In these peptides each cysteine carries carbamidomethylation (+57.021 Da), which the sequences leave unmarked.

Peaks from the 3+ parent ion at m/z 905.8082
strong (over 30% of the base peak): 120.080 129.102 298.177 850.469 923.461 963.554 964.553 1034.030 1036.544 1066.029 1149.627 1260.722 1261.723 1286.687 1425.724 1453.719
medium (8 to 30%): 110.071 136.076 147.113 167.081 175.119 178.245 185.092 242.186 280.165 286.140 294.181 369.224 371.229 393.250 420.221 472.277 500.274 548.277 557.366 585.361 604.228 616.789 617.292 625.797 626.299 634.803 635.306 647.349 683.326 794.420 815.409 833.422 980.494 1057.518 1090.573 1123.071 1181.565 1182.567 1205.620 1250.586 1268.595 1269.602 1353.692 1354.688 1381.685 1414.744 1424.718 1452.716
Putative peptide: IKETLPM(ox)TEEIQHIIEFVQASSR
Probability: 99%
Close rivals: none
Formula: C119H195N31O39S
Error: +2.9 ppm
Explained intensity: 39%
Bonds covered: 14 of 22
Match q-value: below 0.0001
Precursor neutral mass: 2714.403 Da
Residues the ladder does not order: I1-K2, P6-I11, A20-S22
Ions assigned: 110.07 = imm H, 120.08 = imm F, 175.12 = y1, 242.19 = b2, 371.23 = b3, 420.22 = y4, 472.28 = b4, 548.28 = y5, 557.37 = a5, 585.36 = b5, 604.23 = internal PM(ox)TEE, 647.35 = y6, 794.42 = y7, 923.46 = y8, 1034.03 = y18-CH4SO^2, 1036.54 = y9, 1057.52 = y18-NH3^2, 1066.03 = y18^2, 1149.63 = y10, 1286.69 = y11, 1414.74 = y12
Probable second peptide in the scan: QSSRPYLFSNSLAPSIIGASLEVFK/3 at m/z 904.48, with 147.11 = y1, 294.18 = y2, 393.25 = y3, 850.47 = y8, 963.55 = y9, 1260.72 = y12

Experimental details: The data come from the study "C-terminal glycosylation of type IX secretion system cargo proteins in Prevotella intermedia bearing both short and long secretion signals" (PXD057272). The specimen is from Prevotella intermedia ATCC 25611 = DSM 20706. Experimental condition: strain: ATCC 25611; medium: brain-heart infusion and tryptic soy broth with hemin, vitamin K and cysteine; time: 24 h growth. Digestion: trypsin. Spectra were acquired on Orbitrap Fusion Lumos.